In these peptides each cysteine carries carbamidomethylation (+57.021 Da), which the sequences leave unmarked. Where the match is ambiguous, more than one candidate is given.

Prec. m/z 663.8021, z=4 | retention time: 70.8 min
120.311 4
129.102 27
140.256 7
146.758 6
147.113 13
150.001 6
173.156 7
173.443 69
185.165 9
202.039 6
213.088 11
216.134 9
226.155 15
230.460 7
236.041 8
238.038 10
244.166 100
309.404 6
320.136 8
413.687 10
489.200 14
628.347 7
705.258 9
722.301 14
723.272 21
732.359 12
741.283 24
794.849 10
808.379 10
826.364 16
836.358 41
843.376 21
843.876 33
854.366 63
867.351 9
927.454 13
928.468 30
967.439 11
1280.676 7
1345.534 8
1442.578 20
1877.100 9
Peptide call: EESHNSGLLPDQSTNHSSPFEDPK 0.90
Molecular formula: C111H166N32O44 | Bonds covered: 7 of 23 | From protein: Protein chibby homolog 2 (Cby2, Q32MG2) | Residues: 286-309 | Neutral mass: 2651.179 Da
Interpreted peaks:
- y1-H2O, 129.102
- y1, 147.113
- int PD, 213.088
- y2-H2O, 226.155
- y2, 244.166
- int PFED, 489.200
- b7-H2O, 723.272
- y6, 732.359
- b7, 741.283
- y14^2+, 794.849
- b8-H2O, 836.358
- y15^2+, 843.376
- y15^2+ M+1, 843.876
- b8, 854.366
- b9, 967.439

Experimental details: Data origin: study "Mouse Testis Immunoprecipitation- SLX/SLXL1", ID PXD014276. The sample was taken from Mus musculus. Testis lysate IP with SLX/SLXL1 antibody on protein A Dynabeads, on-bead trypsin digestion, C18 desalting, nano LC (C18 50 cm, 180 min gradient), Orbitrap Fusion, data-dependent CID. Conditions of this sample: material: testis lysate; treatment: SLX/SLXL1 antibody immunoprecipitation. The proteins were cleaved with trypsin. The spectra were recorded with HCD fragmentation.